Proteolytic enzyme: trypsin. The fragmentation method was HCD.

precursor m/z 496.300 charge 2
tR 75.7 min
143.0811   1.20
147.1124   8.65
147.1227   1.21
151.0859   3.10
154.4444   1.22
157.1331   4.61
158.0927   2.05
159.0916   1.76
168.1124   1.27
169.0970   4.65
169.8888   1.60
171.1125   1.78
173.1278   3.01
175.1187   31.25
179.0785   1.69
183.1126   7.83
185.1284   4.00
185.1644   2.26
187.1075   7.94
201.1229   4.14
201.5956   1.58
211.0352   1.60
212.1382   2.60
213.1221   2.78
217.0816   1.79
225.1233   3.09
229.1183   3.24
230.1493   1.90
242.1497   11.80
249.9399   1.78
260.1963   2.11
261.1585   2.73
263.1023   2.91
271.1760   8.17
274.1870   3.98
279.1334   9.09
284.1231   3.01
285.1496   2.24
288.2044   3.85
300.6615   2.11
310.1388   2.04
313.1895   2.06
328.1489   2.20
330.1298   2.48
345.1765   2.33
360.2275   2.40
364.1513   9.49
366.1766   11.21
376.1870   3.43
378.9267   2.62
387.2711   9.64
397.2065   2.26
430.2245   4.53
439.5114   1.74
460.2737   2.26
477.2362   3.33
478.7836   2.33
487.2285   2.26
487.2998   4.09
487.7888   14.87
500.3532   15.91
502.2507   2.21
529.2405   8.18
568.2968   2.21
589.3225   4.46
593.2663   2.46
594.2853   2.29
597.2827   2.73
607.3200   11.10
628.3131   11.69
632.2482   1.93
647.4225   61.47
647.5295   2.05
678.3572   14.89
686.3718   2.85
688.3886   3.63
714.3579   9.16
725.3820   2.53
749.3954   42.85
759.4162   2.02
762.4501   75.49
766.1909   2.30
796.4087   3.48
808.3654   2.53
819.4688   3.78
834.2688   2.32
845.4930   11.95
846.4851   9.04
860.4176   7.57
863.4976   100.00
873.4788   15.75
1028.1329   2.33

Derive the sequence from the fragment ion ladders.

The neutral mass is 990.585 Da for the 2+ precursor at m/z 496.300.

y ladder, starting at 19.018 for water plus a proton, read from the C-terminus:
y1 175.1187: +156.1009 = R
y2 288.2044: +113.0857 = L/I
y3 387.2711: +99.0667 = V
y4 500.3532: +113.0821 = L/I
y5 647.4225: +147.0693 = F
y6 762.4501: +115.0276 = D
y7 863.4976: +101.0475 = T
Gap between the last y ion and the whole peptide (MH+): 128.10 = K

For the b series, read from the N-terminus and start from a proton (1.007):
b2 230.1493: +229.1420 = a gap (could be K + T, in either order)
b3 345.1765: +115.0272 = D

The peptide assignment is KTDFLVLR, for which the calculated mass is 990.586 Da. Telling L from I takes more than these masses.

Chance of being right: 99%
Peak identities: 175.1187 y1 | 288.2044 y2 | 387.2711 y3 | 500.3532 y4 | 647.4225 y5 | 762.4501 y6 | 863.4976 y7 | 230.1493 b2 | 345.1765 b3 | 158.0927 y1-NH3 | 271.1760 y2-NH3 | 845.4930 y7-H2O | 212.1382 b2-H2O | 213.1221 b2-NH3 | 328.1489 b3-NH3 | 487.2998 p-H2O++ | 487.7888 p-NH3++ | 217.0816 int TD | 261.1585 int FL | 263.1023 int DF | 360.2275 int FLV | 364.1513 int TDF | 376.1870 int DFL | 477.2362 int TDFL